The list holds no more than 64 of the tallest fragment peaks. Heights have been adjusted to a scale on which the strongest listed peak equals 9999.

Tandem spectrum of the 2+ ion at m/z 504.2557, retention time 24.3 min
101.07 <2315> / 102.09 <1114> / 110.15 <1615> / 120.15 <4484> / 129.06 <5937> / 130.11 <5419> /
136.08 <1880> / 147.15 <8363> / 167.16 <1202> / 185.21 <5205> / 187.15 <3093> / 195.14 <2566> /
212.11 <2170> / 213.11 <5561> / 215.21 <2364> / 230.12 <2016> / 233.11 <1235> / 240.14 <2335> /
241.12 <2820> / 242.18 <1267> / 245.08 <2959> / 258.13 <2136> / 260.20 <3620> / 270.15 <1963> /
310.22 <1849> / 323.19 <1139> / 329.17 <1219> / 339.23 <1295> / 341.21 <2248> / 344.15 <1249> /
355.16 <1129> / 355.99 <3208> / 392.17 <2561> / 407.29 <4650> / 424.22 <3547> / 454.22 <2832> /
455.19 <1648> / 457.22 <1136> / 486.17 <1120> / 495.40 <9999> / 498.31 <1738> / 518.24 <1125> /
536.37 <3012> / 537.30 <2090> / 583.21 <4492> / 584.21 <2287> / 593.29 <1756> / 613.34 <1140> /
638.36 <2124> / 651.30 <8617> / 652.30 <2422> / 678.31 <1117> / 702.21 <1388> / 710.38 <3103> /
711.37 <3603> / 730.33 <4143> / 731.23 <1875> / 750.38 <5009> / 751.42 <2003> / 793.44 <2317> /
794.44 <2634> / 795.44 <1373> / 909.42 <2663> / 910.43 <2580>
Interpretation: QEVDEFLK
Conf.: 99%
Mods: none
Elemental formula: C45H70N10O16
Theoretical neutral mass: 1006.4971 Da
Precursor mass error: -0.3 ppm
Explained intensity: 48%
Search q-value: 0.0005
From protein: Retinoic acid early-inducible protein 1-alpha (Raet1a, O08602)
Residues: 192-199
Protein's organism: Mus musculus
Measured neutral mass: 1006.497 Da
Stretches of unproven order: Q1-E2
Fragment annotation: [(101.07, "a1"), (120.15, "immonium F"), (129.06, "y1-H2O"), (147.15, "y1"), (230.12, "a2"), (240.14, "b2-H2O"), (241.12, "b2-NH3"), (258.13, "b2"), (260.20, "y2"), (329.17, "a3"), (339.23, "b3-H2O"), (407.29, "y3"), (454.22, "b4-H2O"), (495.40, "precursor-H2O²⁺"), (536.37, "y4"), (583.21, "b5-H2O"), (651.30, "y5"), (652.30, "y5 M+1"), (730.33, "b6-H2O"), (731.23, "b6-H2O M+1"), (750.38, "y6"), (751.42, "y6 M+1")]

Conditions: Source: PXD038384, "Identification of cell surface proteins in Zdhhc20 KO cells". Organism(s): Mus musculus. Experimental condition: material: pancreatic cancer cells; genotype: wild type (parental); extract: cell surface biotinylation enrichment. Enzymatic digestion was performed using trypsin. For these measurements the instrument was Orbitrap Fusion Lumos and fragmentation was done by HCD. MS2 resolution: low (0.5 m/z tolerance).